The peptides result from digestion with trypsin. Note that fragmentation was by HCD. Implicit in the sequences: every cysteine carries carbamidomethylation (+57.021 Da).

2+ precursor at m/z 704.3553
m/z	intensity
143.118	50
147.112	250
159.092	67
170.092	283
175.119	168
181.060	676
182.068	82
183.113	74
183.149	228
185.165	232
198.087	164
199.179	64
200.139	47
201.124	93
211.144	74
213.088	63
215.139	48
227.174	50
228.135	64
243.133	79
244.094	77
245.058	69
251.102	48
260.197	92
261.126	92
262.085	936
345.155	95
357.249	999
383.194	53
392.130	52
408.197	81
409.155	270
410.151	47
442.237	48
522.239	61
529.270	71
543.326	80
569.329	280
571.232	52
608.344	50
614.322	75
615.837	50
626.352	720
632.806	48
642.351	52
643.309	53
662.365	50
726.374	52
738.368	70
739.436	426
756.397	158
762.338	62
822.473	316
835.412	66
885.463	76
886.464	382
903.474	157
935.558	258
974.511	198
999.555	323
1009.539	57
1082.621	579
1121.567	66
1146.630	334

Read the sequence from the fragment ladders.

Neutral precursor mass: 1406.696 Da, from m/z 704.3553 at charge 2+.

y series, read from the C-terminus, starting from water plus a proton (19.018):
y1 147.112: +128.094 = K
y2 260.197: +113.085 = L/I
y3 357.249: +97.052 = P
y5 569.329: +212.080 = a gap that fits D + P (order open)
y6 626.352: +57.023 = G
y7 739.436: +113.084 = L/I
y8 886.464: +147.028 = M(+15.99)
y9 999.555: +113.091 = L/I
y10 1146.630: +147.075 = F
From the final y ion to the full peptide (MH+): 261.07 = a gap that fits C(+57.02) + T, or M(+15.99) + N (order open)

Reading the b ions from the N-terminus, with a proton (1.007) as the start:
b2 262.085: +261.078 = a gap that fits C(+57.02) + T, or M(+15.99) + N (order open)
b3 409.155: +147.070 = F
b4 522.239: +113.084 = L/I

These singly charged ions give only part of the sequence: [261.078]FLM[Oxidation]LG[212.080]PLK. Read L as L or I.

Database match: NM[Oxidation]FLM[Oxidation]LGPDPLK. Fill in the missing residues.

The gap of 261.078 is NM[Oxidation], calculated 261.078.
The gap of 212.080 is PD, calculated 212.080.
Calculated mass 1406.694 Da; observed 1406.696 Da.

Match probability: 0.99
Identified fragments:
mz,ion
147.112,y1
183.149,int PL-CO
198.087,b2-CH4SO
211.144,int PL
213.088,int PD
245.058,b2-NH3
260.197,y2
261.126,int LM[Oxidation]
262.085,b2
345.155,b3-CH4SO
357.249,y3
383.194,int LGPD
392.130,b3-NH3
408.197,int M[Oxidation]FL
409.155,b3
522.239,b4
569.329,y5
608.344,y6-H2O
626.352,y6
739.436,y7
822.473,y8-CH4SO
886.464,y8
935.558,y9-CH4SO
999.555,y9
1082.621,y10-CH4SO
1146.630,y10